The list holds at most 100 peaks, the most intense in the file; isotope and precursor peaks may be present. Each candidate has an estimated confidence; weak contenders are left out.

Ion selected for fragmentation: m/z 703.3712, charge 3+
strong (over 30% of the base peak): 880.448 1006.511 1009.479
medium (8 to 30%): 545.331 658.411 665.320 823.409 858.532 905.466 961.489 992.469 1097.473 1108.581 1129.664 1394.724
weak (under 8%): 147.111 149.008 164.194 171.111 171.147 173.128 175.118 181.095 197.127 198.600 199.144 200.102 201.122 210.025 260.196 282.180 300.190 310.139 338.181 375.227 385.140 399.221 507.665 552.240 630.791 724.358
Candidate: VAQSADAAHEAAQSILGLDIK (90%)
Chemical formula: C90H150N26O32
Precursor error: +0.4 ppm
Intensity explained: 18%
Bonds covered: 8 of 20
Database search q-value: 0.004
Source protein: Succinate--CoA ligase [ADP-forming] subunit beta (sucC, A0AAI8ZK63)
Measured neutral mass: 2107.092 Da
Order not fixed by the main ion series: V1-A2, S4-Q13, S14-I15, G17-L18
What each peak is: 147.111 = y1; 171.111 = b2; 260.196 = y2; 375.227 = y3; 545.331 = y5; 658.411 = y6; 858.532 = y8; 905.466 = y18^2

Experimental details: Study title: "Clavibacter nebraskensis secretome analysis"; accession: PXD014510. Sampled organism(s): Clavibacter nebraskensis NCPPB 2581. Cells removed by centrifugation and filtration; filtrate concentrated (10 kDa), TCA-acetone precipitation, reduction, alkylation, dialysis, trypsin digestion, C18 desalting; nanoLC (C18, 120 min gradient) Q Exactive. Sample conditions: material: bacterial secretome; strain: DOAB232 (weakly aggressive); medium: tomato xylem sap (non-host). The digesting enzyme was trypsin. Mass spectrometer used: Q Exactive.